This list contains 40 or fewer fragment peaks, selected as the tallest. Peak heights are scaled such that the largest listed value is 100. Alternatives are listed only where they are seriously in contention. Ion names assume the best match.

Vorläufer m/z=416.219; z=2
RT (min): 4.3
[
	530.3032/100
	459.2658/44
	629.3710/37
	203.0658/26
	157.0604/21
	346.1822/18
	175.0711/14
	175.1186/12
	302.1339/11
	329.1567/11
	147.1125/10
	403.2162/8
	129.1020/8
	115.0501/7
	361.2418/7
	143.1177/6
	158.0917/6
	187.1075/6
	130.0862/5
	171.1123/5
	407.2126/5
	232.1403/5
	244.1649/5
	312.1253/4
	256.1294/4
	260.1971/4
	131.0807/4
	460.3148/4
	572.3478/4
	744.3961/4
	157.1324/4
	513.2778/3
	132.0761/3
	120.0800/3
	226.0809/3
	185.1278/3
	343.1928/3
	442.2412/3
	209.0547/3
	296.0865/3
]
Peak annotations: 175.1186 y_1 +R | 232.1403 y_2 +G | 346.1822 y_3 +N | 459.2658 y_4 +L | 530.3032 y_5 +A | 629.3710 y_6 +V | 744.3961 y_7 +D | 203.0658 b_2 +SD | 302.1339 b_3 +V | 158.0917 y_1-NH3 | 329.1567 y_3-NH3 | 442.2412 y_4-NH3 | 513.2778 y_5-NH3 | 175.0711 a_2 | 407.2126 precursor-H2O²⁺ | 143.1177 internal VA-CO | 157.1324 internal AL-CO | 171.1123 internal VA | 185.1278 internal AL
Best match: SDVALNGR (confidence 0.99)
Calculated mass: 830.4246 Da; Precursor neutral mass: 830.423 Da

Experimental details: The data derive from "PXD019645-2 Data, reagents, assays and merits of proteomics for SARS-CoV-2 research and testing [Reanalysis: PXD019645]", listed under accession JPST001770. Digestion was done with trypsin. Acquisition instrument: Orbitrap Fusion Lumos.